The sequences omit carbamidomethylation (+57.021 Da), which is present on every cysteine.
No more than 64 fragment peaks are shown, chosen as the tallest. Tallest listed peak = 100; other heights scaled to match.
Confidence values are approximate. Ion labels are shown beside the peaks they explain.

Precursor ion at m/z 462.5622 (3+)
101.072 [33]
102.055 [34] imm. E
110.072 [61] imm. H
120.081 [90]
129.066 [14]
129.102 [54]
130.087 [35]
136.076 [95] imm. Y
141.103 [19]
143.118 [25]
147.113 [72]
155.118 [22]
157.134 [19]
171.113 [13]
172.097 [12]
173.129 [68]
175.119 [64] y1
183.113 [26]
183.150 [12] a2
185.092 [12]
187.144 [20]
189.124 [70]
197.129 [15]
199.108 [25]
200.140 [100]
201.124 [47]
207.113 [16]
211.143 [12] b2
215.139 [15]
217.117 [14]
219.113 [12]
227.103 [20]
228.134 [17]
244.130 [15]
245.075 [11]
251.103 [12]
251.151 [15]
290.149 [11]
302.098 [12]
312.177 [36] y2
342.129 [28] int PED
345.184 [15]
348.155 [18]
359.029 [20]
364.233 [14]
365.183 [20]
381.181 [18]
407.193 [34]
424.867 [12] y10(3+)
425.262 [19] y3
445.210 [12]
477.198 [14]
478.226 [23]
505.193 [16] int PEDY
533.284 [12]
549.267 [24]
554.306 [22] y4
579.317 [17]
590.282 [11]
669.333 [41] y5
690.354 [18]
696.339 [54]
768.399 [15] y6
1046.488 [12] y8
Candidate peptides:
1. LPEDYVDEIHR [secure, 99%]
Modifications: none
Calculated mass: 1384.6623 Da
Mass error: +1.8 ppm
Explained intensity: 27%
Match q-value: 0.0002
From protein: Uncharacterized protein (CELE_W08A12.3, O01621)
Protein positions: 51-61
Protein's organism: Caenorhabditis elegans
Observed mass: 1384.665 Da
Residues whose order the peaks leave open: D4-Y5

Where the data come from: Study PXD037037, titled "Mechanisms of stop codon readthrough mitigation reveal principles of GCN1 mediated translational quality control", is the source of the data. The study covers Caenorhabditis elegans and Homo sapiens. The peptides come from proteins digested with trypsin. Fragmentation: HCD; instrument: Q Exactive HF.